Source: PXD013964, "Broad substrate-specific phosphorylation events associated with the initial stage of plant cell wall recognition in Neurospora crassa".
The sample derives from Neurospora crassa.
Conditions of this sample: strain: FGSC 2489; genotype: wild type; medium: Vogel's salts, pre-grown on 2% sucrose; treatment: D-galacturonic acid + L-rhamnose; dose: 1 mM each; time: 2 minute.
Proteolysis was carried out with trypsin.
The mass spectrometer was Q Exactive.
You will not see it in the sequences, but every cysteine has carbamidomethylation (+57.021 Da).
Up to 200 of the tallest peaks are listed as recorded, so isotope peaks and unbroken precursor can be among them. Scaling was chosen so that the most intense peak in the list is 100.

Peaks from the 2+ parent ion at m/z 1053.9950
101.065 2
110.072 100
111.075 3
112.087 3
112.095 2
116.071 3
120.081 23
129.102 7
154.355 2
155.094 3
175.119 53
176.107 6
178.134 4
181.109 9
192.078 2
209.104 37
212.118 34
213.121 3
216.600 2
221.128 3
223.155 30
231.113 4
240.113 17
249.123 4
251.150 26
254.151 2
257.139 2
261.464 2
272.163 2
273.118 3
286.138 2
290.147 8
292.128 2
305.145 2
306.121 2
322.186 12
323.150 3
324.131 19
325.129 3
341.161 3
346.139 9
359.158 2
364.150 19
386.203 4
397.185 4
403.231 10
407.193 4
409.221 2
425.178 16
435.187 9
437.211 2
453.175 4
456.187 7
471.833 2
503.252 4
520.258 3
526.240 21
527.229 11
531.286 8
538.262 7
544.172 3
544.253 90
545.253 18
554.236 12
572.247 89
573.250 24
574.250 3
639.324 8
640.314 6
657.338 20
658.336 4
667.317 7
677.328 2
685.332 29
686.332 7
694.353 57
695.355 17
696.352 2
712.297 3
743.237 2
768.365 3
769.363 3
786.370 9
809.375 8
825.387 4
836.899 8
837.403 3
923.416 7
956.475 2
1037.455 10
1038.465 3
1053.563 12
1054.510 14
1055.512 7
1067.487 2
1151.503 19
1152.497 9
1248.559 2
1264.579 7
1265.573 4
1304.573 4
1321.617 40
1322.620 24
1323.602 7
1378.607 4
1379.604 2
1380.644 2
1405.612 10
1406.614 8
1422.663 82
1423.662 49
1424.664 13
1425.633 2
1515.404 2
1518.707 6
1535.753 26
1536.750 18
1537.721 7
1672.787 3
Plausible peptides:
#1 FTDAHITGLNNNDYQIDR, probability 0.99
Modifications: none
Calculated mass: 2105.9766 Da
Intensity explained: 82%
Bonds covered: 16 of 17
Protein: Sterol 24-C-methyltransferase erg-4 (erg-4, Q9P3R1)
Organism: Neurospora crassa
Measured neutral mass: 2105.975 Da
Order taken from the database: F1-T2
Fragment matches: 110.072 (H immonium); 111.075 (H immonium isotope); 112.087 (R-NH3 immonium); 120.081 (F immonium); 175.119 (y1); 181.109 (internal AH-CO); 209.104 (internal AH); 221.128 (a2); 223.155 (internal HI-CO); 231.113 (b2-H2O); 249.123 (b2); 251.150 (internal HI); 273.118 (y2-NH3); 290.147 (y2); 292.128 (internal YQ); 322.186 (internal AHI); 324.131 (internal DAH); 346.139 (b3-H2O); 364.150 (b3); 386.203 (y3-NH3); 403.231 (y3); 407.193 (a4); 409.221 (internal HITG); 425.178 (internal TDAH); 435.187 (b4); 437.211 (internal DAHI); 531.286 (y4); 544.253 (a5); 545.253 (a5 isotope); 554.236 (b5-H2O); 572.247 (b5); 573.250 (b5 isotope); 574.250 (b5 2nd isotope); 657.338 (a6); 658.336 (a6 isotope); 667.317 (b6-H2O); 677.328 (y5-NH3); 685.332 (b6); 686.332 (b6 isotope); 694.353 (y5); 695.355 (y5 isotope); 696.352 (y5 2nd isotope); 768.365 (y13^2); 786.370 (b7); 809.375 (y6); 825.387 (b8-H2O); 836.899 (y14^2); 837.403 (y14^2 isotope); 923.416 (y7); 956.475 (b9); 1037.455 (y8); 1038.465 (y8 isotope); 1151.503 (y9); 1152.497 (y9 isotope); 1264.579 (y10); 1265.573 (y10 isotope); 1304.573 (y11-NH3); 1321.617 (y11); 1322.620 (y11 isotope); 1405.612 (y12-NH3); 1406.614 (y12-NH3 isotope); 1422.663 (y12); 1423.662 (y12 isotope); 1424.664 (y12 2nd isotope); 1518.707 (y13-NH3); 1535.753 (y13); 1536.750 (y13 isotope); 1672.787 (y14)